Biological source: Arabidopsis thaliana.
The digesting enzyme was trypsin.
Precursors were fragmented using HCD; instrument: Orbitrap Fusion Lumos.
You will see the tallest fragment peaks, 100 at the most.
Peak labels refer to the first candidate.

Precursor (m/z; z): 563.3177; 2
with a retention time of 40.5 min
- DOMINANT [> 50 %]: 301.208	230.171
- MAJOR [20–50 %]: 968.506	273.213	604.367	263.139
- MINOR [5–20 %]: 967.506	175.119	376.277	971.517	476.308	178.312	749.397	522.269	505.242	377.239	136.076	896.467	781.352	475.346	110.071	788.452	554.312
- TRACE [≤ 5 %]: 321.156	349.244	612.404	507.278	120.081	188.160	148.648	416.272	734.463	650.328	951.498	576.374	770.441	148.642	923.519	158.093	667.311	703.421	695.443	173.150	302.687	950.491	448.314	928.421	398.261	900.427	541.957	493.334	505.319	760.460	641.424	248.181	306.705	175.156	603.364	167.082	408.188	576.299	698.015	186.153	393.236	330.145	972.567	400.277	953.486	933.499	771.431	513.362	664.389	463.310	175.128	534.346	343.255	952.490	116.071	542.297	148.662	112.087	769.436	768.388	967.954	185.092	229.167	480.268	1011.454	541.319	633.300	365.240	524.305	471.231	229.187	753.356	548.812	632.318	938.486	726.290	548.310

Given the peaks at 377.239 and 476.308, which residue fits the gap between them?
The distance between the peaks is 99.069, which fits the residue mass of valine (V), 99.068.

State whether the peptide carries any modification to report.
Yes, specifically a TMT 6/10/11-plex tag on the N-terminus.

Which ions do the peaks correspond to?
| m/z | ion |
|---|---|
| 175.119 | y_1 |
| 522.269 | y_4 |
| 650.328 | y_5 |
| 749.397 | y_6 |
| 377.239 | b_1 |
| 476.308 | b_2 |
| 604.367 | b_3 |
| 788.452 | b_5 |
| 158.093 | y_1-NH3 |
| 321.156 | y_2-NH3 |
| 408.188 | y_3-NH3 |
| 505.242 | y_4-NH3 |
| 632.318 | y_5-H2O |
| 633.300 | y_5-NH3 |
| 770.441 | b_5-H2O |
| 771.431 | b_5-NH3 |
| 933.499 | b_6-H2O |
| 349.244 | a_1 |
| 448.314 | a_2 |
| 576.374 | a_3 |
| 760.460 | a_5 |
| 554.312 | p-H2O++ |
| 112.087 | imm(R-NH3) |
| 120.081 | imm(F) |
| 136.076 | imm(Y) |
| 230.171 | tag ion |

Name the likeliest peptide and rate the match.
1. (tmt)-FVQPSYR (95%)

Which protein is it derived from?
Methionine--tRNA ligase, chloroplastic/mitochondrial (OVA1, Q9M2T9), residues 247 to 253 (shared; other genes: 3).

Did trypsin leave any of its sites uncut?
No missed cleavages.

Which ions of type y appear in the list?
y1, y4, y5 and y6.